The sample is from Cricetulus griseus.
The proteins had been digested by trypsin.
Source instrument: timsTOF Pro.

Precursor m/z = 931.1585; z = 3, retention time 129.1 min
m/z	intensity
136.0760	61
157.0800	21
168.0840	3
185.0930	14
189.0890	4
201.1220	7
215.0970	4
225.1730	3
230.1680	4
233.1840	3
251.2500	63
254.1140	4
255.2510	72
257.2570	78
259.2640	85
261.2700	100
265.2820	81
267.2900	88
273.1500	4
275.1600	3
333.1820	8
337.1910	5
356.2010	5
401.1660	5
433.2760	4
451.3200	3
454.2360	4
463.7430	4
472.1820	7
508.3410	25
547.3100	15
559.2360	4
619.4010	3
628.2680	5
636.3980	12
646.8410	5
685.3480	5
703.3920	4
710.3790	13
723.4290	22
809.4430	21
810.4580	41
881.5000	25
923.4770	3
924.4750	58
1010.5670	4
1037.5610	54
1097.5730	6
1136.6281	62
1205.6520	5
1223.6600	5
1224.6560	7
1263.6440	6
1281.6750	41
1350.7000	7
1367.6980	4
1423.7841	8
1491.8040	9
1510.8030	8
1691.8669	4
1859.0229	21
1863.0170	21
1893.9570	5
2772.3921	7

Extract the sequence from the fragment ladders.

Converting the precursor at m/z 931.1585 (3+) to neutral mass gives 2790.454 Da.

Reading from the C-terminal end, the y series starts at water plus a proton (19.018):
y1 451.3200: +432.3022 = K(+304.21)
y2 508.3410: +57.0210 = G
y3 636.3980: +128.0570 = Q
y4 723.4290: +87.0310 = S
y5 810.4580: +87.0290 = S
y6 881.5000: +71.0420 = A
y8 1097.5730: +216.0730 = a gap consistent with D + T, or E + S
y10 1281.6750: +184.1020 = a gap consistent with A + L/I, or P + S
Between the last y ion and the whole peptide (MH+): 1509.79 = residues left unassigned

b series, N-terminal end first, starting from the mass of a proton (1.007):
b1 433.2760: +432.2687 = Q with the terminal +304.21
b2 547.3100: +114.0340 = N
b3 710.3790: +163.0690 = Y
b4 809.4430: +99.0640 = V
b5 924.4750: +115.0320 = D
b6 1037.5610: +113.0860 = L/I
b7 1136.6281: +99.0671 = V
b8 1223.6600: +87.0319 = S
b10 1423.7841: +200.1241 = a gap consistent with L/I + S, or T + V
b11 1510.8030: +87.0189 = S

Together the steps give [TMTpro]-QNYVDLVS(200.1241 Da)S(184.1020 Da)(216.0730 Da)ASSQGK[TMTpro], with each open stretch written as its mass. Read L as L or I.

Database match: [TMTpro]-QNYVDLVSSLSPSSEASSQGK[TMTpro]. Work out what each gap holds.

- SL: calculated 200.116, observed 200.1241
- PS: calculated 184.085, observed 184.1020
- SE: calculated 216.075, observed 216.0730
The whole peptide comes to 2790.453 Da, against 2790.454 measured.

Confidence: confident
What each peak is: Imm-Y (136.08); internal PSSE (401.17); b1 (433.28); y1 (451.32); y2 (508.34); b2 (547.31); internal PSSEAS (559.24); y3 (636.40); b3 (710.38); y4 (723.43); b4 (809.44); y5 (810.46); y6 (881.50); b5 (924.48); b6 (1037.56); y8 (1097.57); b7 (1136.63); b8-H2O (1205.65); b8 (1223.66); b8 isotope (1224.66); y10-H2O (1263.64); y10 (1281.68); y11-H2O (1350.70); b10 (1423.78); b11 (1510.80); b15-NH3 (1893.96)